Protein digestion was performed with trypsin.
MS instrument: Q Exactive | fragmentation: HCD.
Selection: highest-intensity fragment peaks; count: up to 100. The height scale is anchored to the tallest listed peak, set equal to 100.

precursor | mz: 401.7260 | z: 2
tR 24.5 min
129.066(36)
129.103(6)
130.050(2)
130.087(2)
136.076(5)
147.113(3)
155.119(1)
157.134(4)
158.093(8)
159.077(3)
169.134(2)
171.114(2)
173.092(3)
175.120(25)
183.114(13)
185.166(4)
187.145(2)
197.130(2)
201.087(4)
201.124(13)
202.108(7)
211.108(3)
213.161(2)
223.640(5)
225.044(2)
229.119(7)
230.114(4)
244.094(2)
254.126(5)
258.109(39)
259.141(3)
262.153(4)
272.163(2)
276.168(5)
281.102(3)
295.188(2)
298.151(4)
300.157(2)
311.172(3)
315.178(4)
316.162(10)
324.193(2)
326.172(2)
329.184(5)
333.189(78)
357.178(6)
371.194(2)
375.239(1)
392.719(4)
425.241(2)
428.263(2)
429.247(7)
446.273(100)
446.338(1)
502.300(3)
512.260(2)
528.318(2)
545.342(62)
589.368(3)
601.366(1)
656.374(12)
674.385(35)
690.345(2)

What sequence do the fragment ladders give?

The precursor ion at m/z 401.7260 carries charge 2+, so its neutral mass is 801.437 Da.

y ladder from the C-terminus, baseline water + proton = 19.018:
y1 175.120: +156.102 = R
y2 276.168: +101.048 = T
y3 333.189: +57.021 = G
y4 446.273: +113.084 = L/I
y5 545.342: +99.069 = V
y6 674.385: +129.043 = E
Interval from the last y ion to the full peptide (MH+): 128.06 = a gap that fits Q, or A + G (order open)

b series read N-terminus first; origin at a proton (1.007):
b? 129.066: +128.059 = a gap that fits Q, or A + G (order open)
b? 258.109: +129.043 = E
b? 357.178: +99.069 = V

Reading, N- to C-terminus: <gap 128.059>EVLGTR (unresolved stretches are given as masses). Leu and Ile weigh the same, so both are written L.

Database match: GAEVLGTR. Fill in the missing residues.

GA accounts for the 128.059 gap (calc. 128.059).
Peptide mass: 801.434 Da (calculated).

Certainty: 99%
Labelled peaks: y4 = 446.273; y3 = 333.189; y5 = 545.342; b3 = 258.109; b2 = 129.066; y6 = 674.385; y1 = 175.120; internal EV-CO = 201.124; y6-H2O = 656.374; y3-NH3 = 316.162; y1-NH3 = 158.093; internal EV = 229.119; y4-NH3 = 429.247; b4 = 357.178; y6-NH3^2 = 329.184; y4^2 = 223.640; y2 = 276.168; internal AE = 201.087; parent-H2O^2 = 392.719; a3 = 230.114; y3-H2O = 315.178; internal VL-CO = 185.166; y2-NH3 = 259.141; internal AE-CO = 173.092; internal GT = 159.077; internal EV-H2O = 211.108; y5-NH3 = 528.318; y4-H2O = 428.263; internal VL = 213.161; internal LG = 171.114; internal AEV = 300.157; internal LGT = 272.163